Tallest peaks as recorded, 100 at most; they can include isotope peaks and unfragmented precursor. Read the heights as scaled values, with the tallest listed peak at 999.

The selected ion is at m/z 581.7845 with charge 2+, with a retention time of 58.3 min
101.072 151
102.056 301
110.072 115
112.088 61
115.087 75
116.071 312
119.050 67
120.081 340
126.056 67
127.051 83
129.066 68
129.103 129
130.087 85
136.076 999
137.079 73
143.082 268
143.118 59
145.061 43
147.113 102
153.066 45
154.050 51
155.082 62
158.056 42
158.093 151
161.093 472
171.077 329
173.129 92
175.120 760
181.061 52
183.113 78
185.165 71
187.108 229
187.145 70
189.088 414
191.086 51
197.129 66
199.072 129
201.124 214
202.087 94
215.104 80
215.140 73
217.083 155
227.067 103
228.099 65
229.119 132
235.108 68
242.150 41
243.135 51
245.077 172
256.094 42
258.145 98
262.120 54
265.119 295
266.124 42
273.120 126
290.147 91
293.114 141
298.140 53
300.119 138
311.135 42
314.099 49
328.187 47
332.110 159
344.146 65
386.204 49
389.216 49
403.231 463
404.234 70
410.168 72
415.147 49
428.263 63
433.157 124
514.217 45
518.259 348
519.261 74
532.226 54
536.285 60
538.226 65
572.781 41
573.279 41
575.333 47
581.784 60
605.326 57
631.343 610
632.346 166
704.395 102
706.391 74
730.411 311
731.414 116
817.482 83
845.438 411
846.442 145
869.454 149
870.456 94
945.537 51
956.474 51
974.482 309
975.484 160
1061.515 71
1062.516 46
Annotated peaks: 175.12 -> y1+, 290.15 -> y2+, 403.23 -> y3+, 518.26 -> y4+, 631.34 -> y5+, 730.41 -> y6+, 845.44 -> y7+, 974.48 -> y8+, 1061.52 -> y9+, 189.09 -> b2+, 433.16 -> b4+, 532.23 -> b5+, 158.09 -> y1-NH3+, 273.12 -> y2-NH3+, 386.20 -> y3-NH3+, 956.47 -> y8-H2O+, 171.08 -> b2-H2O+, 300.12 -> b3-H2O+, 415.15 -> b4-H2O+, 514.22 -> b5-H2O+, 161.09 -> a2+, 572.78 -> p-H2O++, 581.78 -> p++, 187.11 -> internal DV-CO, 199.07 -> internal SE-H2O, 201.12 -> internal LD-CO, 215.10 -> internal DV, 217.08 -> internal SE, 227.07 -> internal ED-H2O, 229.12 -> internal LD, 245.08 -> internal ED, 314.10 -> internal SED-H2O, 328.19 -> internal DVL, 332.11 -> internal SED, 344.15 -> internal EDV, 102.06 -> immonium E, 112.09 -> immonium R-NH3, 404.23 -> y3+ isotope, 519.26 -> y4+ isotope, 573.28 -> p-H2O++ isotope, 632.35 -> y5+ isotope, 731.41 -> y6+ isotope, 846.44 -> y7+ isotope, 975.48 -> y8+ isotope, 1062.52 -> y9+ isotope
Peptide call: TSEDVLDLDR
Est. probability: 0.99
Modifications: none | Molecular formula: C47H79N13O21 | Calculated mass: 1161.5513 Da | Precursor error: +2.7 ppm | Share of listed intensity explained: 58% | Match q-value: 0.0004 | Precursor neutral mass: 1161.554 Da

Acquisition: Species sampled: Brugia malayi. The sample: material: microfilariae; time: microfilariae; treatment: PNGase F deglycosylation in 18O water; extract: total tryptic peptides (no enrichment). Enzyme used for proteolysis: trypsin. Instrument: Q Exactive (fragmentation by HCD).